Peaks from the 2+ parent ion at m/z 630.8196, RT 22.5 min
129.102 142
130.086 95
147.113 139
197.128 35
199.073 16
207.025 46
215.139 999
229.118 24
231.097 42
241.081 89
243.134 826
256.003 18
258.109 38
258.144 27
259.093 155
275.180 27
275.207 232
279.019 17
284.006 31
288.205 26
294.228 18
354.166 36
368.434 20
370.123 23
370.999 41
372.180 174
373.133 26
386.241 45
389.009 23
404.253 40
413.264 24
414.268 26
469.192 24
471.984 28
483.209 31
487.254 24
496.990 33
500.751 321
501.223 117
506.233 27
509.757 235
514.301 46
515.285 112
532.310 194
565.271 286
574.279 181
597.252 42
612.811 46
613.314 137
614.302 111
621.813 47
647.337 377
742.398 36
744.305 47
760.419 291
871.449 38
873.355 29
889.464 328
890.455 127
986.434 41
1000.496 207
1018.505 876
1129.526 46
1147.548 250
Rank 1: LEEELDQEKK, confident, 99%
Monoisotopic mass: 1259.6245 Da
Error: +0.1 ppm
Backbone bonds with an ion: 9 of 9
Protein match: Rho GTPase-activating protein 22 (ARHGAP22, Q7Z5H3)
Protein positions: 638-647
Taxon: Homo sapiens
Neutral mass: 1259.625 Da
Fragment annotation:
129.102 142 y1-H2O
130.086 95 y1-NH3
147.113 139 y1
197.128 35 unassigned
199.073 16 unassigned
207.025 46 unassigned
215.139 999 a2
229.118 24 int. LD
231.097 42 int. EE-CO
241.081 89 int. EE-H2O
243.134 826 b2
256.003 18 unassigned
258.109 38 int. QE
258.144 27 int. EK
259.093 155 int. EE
275.180 27 unassigned
275.207 232 y2
279.019 17 unassigned
284.006 31 unassigned
288.205 26 unassigned
294.228 18 unassigned
354.166 36 b3-H2O
368.434 20 unassigned
370.123 23 unassigned
370.999 41 unassigned
372.180 174 b3
373.133 26 int. DQE
386.241 45 y3-H2O
389.009 23 unassigned
404.253 40 y3
413.264 24 unassigned
414.268 26 unassigned
469.192 24 unassigned
471.984 28 unassigned
483.209 31 b4-H2O
487.254 24 unassigned
496.990 33 unassigned
500.751 321 y8-H2O++
501.223 117 b4
506.233 27 unassigned
509.757 235 y8++
514.301 46 y4-H2O
515.285 112 y4-NH3
532.310 194 y4
565.271 286 y9-H2O++
574.279 181 y9++
597.252 42 unassigned
612.811 46 unassigned
613.314 137 unassigned
614.302 111 b5
621.813 47 prec-H2O++
647.337 377 y5
742.398 36 unassigned
744.305 47 unassigned
760.419 291 y6
871.449 38 y7-H2O
873.355 29 unassigned
889.464 328 y7
890.455 127 unassigned
986.434 41 b8
1000.496 207 y8-H2O
1018.505 876 y8
1129.526 46 unassigned
1147.548 250 y9

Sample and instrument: The material is from Homo sapiens. Digestion protease: trypsin. Ion dissociation was performed by HCD.